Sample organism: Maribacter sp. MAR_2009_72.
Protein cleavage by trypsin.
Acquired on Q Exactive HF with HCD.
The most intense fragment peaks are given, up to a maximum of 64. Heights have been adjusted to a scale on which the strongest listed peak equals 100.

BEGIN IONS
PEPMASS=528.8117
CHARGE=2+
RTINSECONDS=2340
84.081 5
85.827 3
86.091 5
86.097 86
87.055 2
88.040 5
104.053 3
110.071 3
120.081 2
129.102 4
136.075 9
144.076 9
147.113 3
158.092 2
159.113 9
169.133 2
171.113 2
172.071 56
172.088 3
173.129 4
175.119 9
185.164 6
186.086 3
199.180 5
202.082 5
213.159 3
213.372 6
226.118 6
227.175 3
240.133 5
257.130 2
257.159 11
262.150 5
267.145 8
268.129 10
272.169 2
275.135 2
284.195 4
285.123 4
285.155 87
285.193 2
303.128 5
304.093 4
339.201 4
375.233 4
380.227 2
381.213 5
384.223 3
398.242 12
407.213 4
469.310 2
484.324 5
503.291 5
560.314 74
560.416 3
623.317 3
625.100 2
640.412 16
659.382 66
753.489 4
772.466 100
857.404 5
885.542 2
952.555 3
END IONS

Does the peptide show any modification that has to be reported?
No reportable modification.

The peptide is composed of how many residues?
10 residues.

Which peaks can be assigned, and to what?
m/z 86.10: Imm-L/I
m/z 87.06: a1
m/z 144.08: a2
m/z 158.09: y1-NH3
m/z 171.11: int(GI)
m/z 172.07: b2
m/z 175.12: y1
m/z 185.16: int(LV-CO)
m/z 186.09: int(GQ)
m/z 199.18: int(IL-CO)
m/z 213.16: int(LV)
m/z 227.18: int(IL)
m/z 257.16: a3
m/z 262.15: y2
m/z 267.15: b3-H2O
m/z 268.13: b3-NH3
m/z 284.20: int(GIL)
m/z 285.16: b3
m/z 375.23: y3
m/z 380.23: b4-H2O
m/z 381.21: b4-NH3
m/z 398.24: b4
m/z 503.29: y4
m/z 560.31: y5
m/z 659.38: y6
m/z 772.47: y7
m/z 885.54: y8

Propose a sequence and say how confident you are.
NGILVGQISR
Posterior probability: 99%
Alternative assignments: none close

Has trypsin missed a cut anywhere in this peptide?
No missed cleavages.

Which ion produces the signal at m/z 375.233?
m/z 375.233 is identified as y3, representing the last 3 residues (ISR), charge 1+.

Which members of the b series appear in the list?
b2, b3 and b4.